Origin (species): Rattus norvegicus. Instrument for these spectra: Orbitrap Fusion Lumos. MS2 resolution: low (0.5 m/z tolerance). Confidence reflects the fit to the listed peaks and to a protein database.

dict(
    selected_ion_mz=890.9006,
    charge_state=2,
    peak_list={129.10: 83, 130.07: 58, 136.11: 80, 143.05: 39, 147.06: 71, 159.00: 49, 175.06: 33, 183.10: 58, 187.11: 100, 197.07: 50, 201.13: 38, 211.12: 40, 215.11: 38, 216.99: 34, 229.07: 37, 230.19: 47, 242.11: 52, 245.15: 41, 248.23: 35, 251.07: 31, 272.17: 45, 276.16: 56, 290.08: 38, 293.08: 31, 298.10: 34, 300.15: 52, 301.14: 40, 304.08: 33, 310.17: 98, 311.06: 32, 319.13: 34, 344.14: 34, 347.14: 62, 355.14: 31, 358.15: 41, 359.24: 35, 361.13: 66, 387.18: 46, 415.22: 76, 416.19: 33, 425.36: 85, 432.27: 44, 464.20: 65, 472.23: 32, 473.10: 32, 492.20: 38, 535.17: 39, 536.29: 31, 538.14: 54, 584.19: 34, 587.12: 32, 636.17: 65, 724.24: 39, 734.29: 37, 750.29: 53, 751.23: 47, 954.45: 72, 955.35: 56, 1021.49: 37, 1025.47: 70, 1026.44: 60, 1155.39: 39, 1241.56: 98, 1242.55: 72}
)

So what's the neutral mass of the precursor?
It comes to 1779.787 Da, via (m/z − 1.00728) × 2.

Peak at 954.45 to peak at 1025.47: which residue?
The two peaks differ by 71.02; this matches alanine (A), residue mass 71.04.

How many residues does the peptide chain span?
The peptide is 17 residues long.

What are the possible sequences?
AAFGLS[Phospho]EAGFNTACLTK
Confidence: high

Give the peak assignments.
| m/z | ion |
|---|---|
| 129.10 | y1-H2O |
| 143.05 | b2 |
| 147.06 | y1 |
| 248.23 | y2 |
| 290.08 | b3 |
| 347.14 | b4 |
| 361.13 | y3 |
| 464.20 | y4 |
| 535.17 | y5 |
| 636.17 | y6 |
| 750.29 | y7 |
| 954.45 | y9 |
| 1025.47 | y10 |

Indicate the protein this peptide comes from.
Succinate dehydrogenase [ubiquinone] flavoprotein subunit, mitochondrial (Sdha, Q920L2), residues 68 to 84.

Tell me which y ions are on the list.
y1, y2, y3, y4, y5, y6, y7, y9 and y10.